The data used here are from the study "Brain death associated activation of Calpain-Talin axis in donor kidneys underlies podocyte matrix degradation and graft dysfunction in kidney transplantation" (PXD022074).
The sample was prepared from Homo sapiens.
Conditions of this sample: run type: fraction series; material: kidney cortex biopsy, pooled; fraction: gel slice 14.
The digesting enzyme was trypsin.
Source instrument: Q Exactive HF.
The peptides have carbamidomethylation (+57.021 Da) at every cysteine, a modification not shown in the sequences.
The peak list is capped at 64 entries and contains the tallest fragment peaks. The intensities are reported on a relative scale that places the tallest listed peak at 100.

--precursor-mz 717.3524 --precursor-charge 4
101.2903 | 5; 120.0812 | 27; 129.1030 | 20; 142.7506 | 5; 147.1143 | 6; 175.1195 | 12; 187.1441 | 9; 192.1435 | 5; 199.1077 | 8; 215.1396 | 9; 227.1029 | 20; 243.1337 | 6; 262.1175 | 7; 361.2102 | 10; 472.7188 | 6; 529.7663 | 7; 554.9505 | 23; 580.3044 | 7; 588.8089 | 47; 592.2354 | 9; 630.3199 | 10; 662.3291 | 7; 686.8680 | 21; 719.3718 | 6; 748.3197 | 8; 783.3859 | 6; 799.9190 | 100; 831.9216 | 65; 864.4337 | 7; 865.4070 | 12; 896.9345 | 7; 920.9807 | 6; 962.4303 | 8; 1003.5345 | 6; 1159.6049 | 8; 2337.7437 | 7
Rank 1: VCKDMNLTLEPEIM(+15.99)PAATDNRYIR
Confidence: 0.90
Runners-up: none close
Molecular formula: C121H200N34O40S3
Calculated mass: 2865.3823 Da
Share of listed intensity explained: 57%
Cleavages seen: 8 of 23
Protein: Aminoacylase-1 (ACY1, Q03154)
Location: 330-353
Order not shown by the fragments: V1-N6, L7-T8, L9-E10, E12-I13, P15-D19, N20-I23
Fragment assignments: y1 at 175.12, y5^2+ at 361.21, b8-H2O^2+ at 472.72, y14^3+ at 554.95, y10-NH3^2+ at 580.30, y10^2+ at 588.81, y11^2+ at 662.33, b6 at 748.32, y13^2+ at 783.39, y14-CH4SO^2+ at 799.92, y14^2+ at 831.92, b8 at 962.43, y10-NH3 at 1159.60